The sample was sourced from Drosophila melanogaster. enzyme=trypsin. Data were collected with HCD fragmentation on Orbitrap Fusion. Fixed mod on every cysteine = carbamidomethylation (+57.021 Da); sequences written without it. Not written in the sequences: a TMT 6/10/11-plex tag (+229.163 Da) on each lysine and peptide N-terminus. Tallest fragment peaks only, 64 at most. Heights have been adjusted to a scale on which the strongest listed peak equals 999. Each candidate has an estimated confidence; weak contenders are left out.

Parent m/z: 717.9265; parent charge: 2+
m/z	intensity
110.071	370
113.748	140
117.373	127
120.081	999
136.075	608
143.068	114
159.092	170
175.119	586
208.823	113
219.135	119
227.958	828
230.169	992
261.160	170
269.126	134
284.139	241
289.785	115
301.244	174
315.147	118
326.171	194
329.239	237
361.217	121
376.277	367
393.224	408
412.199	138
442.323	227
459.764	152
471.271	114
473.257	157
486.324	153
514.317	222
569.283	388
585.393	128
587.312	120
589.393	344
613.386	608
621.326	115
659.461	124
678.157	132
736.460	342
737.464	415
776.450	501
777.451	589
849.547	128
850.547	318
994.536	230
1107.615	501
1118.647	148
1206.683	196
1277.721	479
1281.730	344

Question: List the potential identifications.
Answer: VIFFLPWQR
Posterior probability: 98%

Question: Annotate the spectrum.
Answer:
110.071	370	?
113.748	140	?
117.373	127	?
120.081	999	imm(F)
136.075	608	?
143.068	114	?
159.092	170	imm(W)
175.119	586	y1
208.823	113	?
219.135	119	?
227.958	828	?
230.169	992	whole tag
261.160	170	?
269.126	134	?
284.139	241	?
289.785	115	?
301.244	174	a1
315.147	118	?
326.171	194	?
329.239	237	b1
361.217	121	?
376.277	367	?
393.224	408	?
412.199	138	internal PWQ
442.323	227	b2
459.764	152	?
471.271	114	?
473.257	157	?
486.324	153	?
514.317	222	?
569.283	388	y4-NH3
585.393	128	?
587.312	120	?
589.393	344	b3
613.386	608	?
621.326	115	?
659.461	124	?
678.157	132	?
736.460	342	b4
737.464	415	?
776.450	501	?
777.451	589	?
849.547	128	b5
850.547	318	?
994.536	230	?
1107.615	501	?
1118.647	148	?
1206.683	196	?
1277.721	479	?
1281.730	344	?

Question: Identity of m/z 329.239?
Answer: m/z 329.239 is labelled b1, which refers to the first residue (V), charge 1+.